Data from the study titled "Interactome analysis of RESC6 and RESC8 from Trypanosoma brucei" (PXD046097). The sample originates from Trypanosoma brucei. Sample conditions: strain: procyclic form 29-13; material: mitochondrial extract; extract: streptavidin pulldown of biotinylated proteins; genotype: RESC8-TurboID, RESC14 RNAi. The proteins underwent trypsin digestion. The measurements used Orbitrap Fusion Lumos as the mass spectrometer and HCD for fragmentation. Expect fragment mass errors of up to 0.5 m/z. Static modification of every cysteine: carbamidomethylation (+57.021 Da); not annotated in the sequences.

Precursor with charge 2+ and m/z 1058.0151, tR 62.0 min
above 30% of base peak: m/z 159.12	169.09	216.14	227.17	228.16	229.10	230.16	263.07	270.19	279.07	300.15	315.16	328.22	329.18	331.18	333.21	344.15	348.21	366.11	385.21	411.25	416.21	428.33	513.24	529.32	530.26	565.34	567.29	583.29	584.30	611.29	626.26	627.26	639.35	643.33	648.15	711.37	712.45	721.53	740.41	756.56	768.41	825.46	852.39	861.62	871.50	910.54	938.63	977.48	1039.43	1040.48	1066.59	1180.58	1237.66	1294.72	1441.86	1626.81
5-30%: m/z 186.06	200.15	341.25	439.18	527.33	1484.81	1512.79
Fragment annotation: y2 (263.07), b5 (639.35), b6 (768.41), b7 (825.46), b8 (938.63), b9 (1066.59), b10 (1180.58), b11 (1237.66), b12 (1294.72), b13 (1441.86), b14 (1512.79), b15 (1626.81), a8 (910.54), a14 (1484.81)
Best candidate: RFTYAEGLQNGGFANIIDE
Estimated probability: 99%
Modified residues: none; Formula: C94H139N25O31; Error: +4.1 ppm; Share of listed intensity explained: 24%; Bonds covered: 12 of 18; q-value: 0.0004; Neutral mass: 2114.016 Da; Stretches of unproven order: R1-A5, D18-E19